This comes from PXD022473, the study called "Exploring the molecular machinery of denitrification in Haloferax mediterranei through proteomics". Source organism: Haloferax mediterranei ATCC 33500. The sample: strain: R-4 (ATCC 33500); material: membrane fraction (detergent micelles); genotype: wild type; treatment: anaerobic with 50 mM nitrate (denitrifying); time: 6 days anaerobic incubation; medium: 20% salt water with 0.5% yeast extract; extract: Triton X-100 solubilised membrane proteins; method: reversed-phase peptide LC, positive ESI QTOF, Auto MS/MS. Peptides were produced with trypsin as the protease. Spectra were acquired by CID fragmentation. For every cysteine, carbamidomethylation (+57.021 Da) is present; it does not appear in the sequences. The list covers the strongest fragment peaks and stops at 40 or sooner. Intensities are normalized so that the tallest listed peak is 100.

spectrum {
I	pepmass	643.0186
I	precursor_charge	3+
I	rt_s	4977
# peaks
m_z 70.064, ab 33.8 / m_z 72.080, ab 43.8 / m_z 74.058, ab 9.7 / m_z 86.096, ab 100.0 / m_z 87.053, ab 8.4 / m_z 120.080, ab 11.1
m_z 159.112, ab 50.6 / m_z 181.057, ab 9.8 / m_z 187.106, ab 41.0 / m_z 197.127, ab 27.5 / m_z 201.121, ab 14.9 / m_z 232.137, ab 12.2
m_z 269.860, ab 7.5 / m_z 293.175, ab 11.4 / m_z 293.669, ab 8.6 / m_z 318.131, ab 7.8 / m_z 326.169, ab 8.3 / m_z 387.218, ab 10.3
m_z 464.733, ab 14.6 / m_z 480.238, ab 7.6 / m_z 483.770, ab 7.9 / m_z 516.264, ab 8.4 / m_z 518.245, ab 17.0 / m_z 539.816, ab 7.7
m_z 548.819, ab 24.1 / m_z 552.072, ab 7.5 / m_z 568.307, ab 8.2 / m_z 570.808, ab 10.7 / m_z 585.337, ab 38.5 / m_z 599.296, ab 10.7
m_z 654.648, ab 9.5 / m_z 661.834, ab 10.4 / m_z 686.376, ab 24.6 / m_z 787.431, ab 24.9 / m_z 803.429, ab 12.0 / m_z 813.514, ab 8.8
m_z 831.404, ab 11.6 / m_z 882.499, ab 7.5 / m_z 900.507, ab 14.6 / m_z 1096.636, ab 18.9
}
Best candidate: SVVTESDIPVLTTPIEAR (fairly confident)
Monoisotopic mass: 1926.0310 Da
Precursor error: +1.6 ppm
Share of listed intensity explained: 75%
Bond coverage: 8 of 17
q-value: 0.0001
Precursor neutral mass: 1926.034 Da
Peak annotations: 86.096 L/I immonium; 159.112 a2; 72.080 V immonium; 187.106 b2; 585.337 y5; 70.064 P immonium; 197.127 internal PV; 787.431 y7; 686.376 y6; 548.819 y10(2+); 1096.636 y10; 201.121 internal VT; 900.507 y8; 831.404 b8; 293.175 y5(2+); 387.218 b4; 74.058 T immonium; 516.264 b5; 326.169 internal DIP; 568.307 y5-17; 539.816 y10-18(2+); 882.499 y8-18